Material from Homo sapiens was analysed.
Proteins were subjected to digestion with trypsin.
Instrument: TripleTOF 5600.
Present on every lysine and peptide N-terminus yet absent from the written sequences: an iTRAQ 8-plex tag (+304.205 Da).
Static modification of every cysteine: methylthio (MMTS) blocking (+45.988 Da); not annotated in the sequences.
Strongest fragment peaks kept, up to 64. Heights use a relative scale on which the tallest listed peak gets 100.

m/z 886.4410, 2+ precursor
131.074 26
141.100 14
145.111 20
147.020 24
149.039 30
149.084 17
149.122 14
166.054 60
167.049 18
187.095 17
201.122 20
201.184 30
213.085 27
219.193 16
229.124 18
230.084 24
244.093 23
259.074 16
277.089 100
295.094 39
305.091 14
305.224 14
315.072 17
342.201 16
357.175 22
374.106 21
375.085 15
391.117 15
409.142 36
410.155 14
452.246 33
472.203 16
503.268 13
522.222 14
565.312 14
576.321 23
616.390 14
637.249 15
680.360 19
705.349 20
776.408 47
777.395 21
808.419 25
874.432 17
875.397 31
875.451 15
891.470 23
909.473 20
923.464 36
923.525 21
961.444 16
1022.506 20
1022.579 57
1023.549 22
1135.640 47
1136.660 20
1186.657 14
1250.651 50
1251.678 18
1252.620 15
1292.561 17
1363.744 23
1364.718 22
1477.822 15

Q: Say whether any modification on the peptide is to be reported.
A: Yes. Modification entry: oxidation on M1 and oxidation on M12.

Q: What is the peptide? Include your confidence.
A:
  M[+15.9949]LDQTLLDLNEM[+15.9949] (confidence 99%)

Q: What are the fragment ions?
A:
mz,ion
166.05,y1
277.09,y2-H2O
295.09,y2
342.20,internal LLD
357.18,internal LDQ
409.14,y3
452.25,b1
472.20,internal DLNE
522.22,y4
637.25,y5
680.36,b3
808.42,b4
891.47,b5-H2O
909.47,b5
1135.64,b7
1186.66,b8-CH4SO
1250.65,b8
1363.74,b9

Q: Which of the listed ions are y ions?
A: y1, y2, y3, y4 and y5.

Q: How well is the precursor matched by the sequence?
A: Error in ppm: -0.7 (calculated m/z 886.4416).